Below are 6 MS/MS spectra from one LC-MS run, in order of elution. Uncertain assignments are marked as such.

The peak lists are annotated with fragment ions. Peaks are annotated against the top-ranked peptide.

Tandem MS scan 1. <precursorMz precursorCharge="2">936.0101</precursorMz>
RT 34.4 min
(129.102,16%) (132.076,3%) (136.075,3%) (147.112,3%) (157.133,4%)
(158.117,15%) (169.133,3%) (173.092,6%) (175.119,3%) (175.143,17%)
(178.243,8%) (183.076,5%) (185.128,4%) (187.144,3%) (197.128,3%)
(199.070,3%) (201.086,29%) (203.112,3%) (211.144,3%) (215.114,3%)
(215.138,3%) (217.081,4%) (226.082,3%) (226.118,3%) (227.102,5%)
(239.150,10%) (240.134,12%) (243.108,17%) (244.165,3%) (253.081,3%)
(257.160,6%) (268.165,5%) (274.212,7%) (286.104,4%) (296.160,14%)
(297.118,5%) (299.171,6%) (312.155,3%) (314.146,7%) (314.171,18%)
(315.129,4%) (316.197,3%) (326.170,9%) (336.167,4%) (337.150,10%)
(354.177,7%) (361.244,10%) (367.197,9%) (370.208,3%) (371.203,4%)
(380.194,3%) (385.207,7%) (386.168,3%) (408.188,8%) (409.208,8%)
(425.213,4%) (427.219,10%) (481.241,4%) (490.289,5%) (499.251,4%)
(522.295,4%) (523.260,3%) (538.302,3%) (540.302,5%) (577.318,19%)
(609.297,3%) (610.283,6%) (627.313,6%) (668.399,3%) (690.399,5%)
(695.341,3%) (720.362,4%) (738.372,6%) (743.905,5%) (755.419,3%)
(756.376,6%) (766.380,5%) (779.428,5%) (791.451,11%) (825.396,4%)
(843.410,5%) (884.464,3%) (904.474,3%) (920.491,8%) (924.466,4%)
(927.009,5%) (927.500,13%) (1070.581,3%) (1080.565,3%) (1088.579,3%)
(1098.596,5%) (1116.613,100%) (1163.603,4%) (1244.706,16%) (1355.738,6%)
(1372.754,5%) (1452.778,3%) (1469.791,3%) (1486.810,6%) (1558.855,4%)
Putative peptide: no peptide assigned

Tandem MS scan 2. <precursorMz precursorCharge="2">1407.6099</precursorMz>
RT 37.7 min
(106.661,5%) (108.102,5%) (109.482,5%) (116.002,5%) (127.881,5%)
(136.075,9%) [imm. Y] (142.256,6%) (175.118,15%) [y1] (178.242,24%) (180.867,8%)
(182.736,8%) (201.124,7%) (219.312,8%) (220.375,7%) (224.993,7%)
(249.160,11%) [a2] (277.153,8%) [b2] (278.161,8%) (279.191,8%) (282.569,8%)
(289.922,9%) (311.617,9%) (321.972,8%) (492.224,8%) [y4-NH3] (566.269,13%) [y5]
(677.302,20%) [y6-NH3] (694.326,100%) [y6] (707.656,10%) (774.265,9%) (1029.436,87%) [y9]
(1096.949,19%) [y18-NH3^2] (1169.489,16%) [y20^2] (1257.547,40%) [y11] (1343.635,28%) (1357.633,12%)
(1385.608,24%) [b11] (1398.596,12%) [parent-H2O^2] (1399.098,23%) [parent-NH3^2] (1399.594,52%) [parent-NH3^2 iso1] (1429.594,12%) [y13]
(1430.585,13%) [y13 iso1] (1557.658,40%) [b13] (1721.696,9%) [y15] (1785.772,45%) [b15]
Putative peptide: IYAEAGW(+31.99)NRYEGDLDGYDQGYGNR (0.35) or anything else (0.65)

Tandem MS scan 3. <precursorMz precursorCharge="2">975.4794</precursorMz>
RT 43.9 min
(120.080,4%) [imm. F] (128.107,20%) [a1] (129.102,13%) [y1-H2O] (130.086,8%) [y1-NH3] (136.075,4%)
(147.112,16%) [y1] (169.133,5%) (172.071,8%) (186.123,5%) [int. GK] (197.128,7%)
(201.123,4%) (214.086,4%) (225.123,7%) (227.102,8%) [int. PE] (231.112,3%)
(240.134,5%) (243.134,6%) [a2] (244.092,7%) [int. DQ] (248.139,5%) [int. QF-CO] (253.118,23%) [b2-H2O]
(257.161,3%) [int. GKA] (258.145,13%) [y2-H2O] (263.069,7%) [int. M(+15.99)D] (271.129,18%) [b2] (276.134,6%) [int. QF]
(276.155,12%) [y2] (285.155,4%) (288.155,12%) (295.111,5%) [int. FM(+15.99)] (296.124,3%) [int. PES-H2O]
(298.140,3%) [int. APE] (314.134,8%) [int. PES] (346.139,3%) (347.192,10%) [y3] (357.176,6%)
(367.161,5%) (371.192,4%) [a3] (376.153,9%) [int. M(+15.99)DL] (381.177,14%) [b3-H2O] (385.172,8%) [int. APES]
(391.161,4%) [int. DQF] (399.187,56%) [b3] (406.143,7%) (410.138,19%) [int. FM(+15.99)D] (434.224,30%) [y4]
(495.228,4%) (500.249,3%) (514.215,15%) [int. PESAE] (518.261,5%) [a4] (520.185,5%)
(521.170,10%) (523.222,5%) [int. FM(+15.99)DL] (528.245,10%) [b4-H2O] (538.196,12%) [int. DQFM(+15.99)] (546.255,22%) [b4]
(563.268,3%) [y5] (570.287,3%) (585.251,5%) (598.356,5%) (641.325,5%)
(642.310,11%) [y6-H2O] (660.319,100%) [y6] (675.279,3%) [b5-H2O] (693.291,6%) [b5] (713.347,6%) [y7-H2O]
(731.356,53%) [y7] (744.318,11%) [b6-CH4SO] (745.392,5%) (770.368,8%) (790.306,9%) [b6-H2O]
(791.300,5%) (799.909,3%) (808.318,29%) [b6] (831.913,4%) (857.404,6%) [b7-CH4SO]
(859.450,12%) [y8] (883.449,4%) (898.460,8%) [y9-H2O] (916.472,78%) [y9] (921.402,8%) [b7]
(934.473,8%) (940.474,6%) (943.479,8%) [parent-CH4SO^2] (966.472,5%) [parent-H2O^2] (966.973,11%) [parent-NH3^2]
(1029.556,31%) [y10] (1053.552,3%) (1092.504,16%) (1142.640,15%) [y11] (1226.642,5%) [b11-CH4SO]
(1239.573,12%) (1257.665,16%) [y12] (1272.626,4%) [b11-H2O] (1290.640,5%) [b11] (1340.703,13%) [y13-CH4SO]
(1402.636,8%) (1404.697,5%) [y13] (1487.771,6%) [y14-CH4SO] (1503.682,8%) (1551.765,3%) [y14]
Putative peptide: (+42.01)-LDQFM(+15.99)DLIGKAPESAEK (0.85) or anything else (0.15)

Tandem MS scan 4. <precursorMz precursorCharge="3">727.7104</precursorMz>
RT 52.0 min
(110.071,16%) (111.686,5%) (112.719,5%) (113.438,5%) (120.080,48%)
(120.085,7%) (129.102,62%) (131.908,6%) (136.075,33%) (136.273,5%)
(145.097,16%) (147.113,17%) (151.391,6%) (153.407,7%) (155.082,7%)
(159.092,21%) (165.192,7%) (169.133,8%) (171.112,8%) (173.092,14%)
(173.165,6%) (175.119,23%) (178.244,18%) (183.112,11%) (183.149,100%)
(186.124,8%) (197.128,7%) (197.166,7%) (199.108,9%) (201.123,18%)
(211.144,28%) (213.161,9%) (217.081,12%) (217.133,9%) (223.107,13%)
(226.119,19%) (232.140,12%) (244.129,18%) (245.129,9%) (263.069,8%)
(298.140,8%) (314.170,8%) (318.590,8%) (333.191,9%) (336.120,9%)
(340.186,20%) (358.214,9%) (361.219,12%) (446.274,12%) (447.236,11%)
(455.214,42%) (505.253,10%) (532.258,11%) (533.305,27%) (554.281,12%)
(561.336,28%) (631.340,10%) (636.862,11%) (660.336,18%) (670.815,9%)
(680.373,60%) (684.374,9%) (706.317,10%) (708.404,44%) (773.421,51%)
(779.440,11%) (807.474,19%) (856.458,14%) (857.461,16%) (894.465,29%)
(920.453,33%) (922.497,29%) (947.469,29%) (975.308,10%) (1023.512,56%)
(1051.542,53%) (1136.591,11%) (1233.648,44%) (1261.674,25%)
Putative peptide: unidentified

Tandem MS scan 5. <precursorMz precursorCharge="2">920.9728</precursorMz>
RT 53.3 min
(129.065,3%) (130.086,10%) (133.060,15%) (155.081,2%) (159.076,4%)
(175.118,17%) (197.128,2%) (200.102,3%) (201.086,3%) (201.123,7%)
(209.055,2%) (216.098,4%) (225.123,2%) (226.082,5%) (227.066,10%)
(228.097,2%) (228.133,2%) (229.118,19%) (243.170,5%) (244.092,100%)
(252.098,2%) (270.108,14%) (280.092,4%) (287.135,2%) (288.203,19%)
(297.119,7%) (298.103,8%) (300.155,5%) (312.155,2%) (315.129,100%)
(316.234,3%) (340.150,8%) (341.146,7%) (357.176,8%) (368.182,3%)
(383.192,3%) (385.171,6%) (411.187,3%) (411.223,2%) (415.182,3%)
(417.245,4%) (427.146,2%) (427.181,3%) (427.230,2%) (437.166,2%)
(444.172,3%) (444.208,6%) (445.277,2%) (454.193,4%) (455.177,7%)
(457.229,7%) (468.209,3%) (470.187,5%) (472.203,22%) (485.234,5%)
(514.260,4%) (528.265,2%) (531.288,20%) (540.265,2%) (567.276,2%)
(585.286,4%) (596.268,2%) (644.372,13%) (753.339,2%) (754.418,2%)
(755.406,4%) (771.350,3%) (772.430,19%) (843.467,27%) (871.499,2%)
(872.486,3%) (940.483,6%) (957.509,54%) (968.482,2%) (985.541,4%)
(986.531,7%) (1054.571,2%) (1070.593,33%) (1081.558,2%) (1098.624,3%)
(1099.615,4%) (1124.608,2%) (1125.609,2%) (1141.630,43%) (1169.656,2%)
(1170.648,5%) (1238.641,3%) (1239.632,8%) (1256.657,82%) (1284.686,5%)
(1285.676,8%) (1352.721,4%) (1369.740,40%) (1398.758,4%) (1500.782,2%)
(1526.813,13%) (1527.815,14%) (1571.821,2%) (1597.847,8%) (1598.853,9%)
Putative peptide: unassigned

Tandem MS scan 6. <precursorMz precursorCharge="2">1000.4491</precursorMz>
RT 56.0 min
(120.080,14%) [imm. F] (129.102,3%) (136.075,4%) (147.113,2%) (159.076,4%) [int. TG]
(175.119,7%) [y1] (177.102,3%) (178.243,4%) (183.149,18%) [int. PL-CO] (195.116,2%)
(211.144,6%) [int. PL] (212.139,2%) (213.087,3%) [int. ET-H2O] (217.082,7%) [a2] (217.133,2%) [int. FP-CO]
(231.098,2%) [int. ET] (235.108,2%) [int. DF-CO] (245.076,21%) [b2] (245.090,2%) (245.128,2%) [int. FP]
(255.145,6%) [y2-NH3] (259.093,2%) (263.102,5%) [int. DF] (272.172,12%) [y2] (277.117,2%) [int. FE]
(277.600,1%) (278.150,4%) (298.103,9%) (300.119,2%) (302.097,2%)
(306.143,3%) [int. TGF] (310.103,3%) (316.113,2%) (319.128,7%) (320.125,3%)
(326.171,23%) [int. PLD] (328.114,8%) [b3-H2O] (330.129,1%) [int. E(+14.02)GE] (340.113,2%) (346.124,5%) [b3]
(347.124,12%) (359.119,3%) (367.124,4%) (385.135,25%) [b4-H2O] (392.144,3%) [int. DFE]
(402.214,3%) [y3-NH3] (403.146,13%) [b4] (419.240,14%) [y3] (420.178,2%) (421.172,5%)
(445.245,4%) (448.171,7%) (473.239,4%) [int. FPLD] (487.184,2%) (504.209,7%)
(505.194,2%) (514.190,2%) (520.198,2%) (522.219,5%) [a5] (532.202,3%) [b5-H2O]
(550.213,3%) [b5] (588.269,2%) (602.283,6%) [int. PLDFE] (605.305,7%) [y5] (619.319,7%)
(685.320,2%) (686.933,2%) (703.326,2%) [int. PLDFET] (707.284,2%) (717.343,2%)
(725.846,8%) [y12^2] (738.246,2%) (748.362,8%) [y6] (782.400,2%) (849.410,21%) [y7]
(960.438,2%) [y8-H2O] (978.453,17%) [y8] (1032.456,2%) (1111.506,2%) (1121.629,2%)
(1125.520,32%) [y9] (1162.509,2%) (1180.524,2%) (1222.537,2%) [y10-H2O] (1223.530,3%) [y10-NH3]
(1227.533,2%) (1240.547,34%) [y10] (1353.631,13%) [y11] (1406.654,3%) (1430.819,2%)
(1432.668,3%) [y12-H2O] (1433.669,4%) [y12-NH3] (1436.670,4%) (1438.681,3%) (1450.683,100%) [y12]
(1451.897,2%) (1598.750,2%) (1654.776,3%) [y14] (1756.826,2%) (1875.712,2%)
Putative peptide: DETGFPLDFETE(+14.02)GEFPR (0.50) or DETGFPLDFETEGE(+14.02)FPR (0.40)

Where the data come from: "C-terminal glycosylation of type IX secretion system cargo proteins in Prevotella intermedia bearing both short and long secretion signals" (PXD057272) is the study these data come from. Species sampled: Prevotella intermedia ATCC 25611 = DSM 20706. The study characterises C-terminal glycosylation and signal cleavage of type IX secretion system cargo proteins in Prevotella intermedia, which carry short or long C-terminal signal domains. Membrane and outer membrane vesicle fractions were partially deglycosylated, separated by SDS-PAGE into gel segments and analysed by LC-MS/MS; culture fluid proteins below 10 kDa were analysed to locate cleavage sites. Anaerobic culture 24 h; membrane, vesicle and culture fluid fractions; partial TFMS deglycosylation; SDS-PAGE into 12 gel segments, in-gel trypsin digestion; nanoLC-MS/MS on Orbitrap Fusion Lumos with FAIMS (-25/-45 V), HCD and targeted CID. Recorded for this sample: strain: ATCC 25611; medium: brain-heart infusion and tryptic soy broth with hemin, vitamin K and cysteine; time: 24 h growth. Protease: trypsin. Instrument: Orbitrap Fusion Lumos.